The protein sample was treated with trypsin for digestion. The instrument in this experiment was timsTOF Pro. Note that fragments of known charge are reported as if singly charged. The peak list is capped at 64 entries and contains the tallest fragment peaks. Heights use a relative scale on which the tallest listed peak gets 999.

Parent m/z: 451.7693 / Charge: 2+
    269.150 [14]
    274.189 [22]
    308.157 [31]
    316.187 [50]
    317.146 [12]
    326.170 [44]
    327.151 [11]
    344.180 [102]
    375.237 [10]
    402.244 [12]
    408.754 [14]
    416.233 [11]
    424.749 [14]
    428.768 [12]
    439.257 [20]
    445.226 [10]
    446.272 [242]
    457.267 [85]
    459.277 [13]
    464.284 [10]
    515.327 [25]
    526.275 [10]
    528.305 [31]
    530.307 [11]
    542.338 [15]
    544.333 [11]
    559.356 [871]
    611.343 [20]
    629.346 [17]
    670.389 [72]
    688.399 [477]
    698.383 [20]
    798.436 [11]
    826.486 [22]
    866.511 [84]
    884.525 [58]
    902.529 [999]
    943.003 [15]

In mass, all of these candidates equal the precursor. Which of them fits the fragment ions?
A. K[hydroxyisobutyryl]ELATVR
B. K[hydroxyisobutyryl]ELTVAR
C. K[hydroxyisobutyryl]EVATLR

A, that is, K[hydroxyisobutyryl]ELATVR.

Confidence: probable, 90%
Peak labels: 902.529: parent, 559.356: y5, 688.399: y6, 446.272: y4, 344.180: b2, 457.267: b3, 670.389: y6-18, 316.187: a2, 326.170: b2-18, 528.305: b4, 274.189: y2, 611.343: b5-18, 439.257: b3-18, 629.346: b5, 542.338: y5-17, 327.151: b2-17, 375.237: y3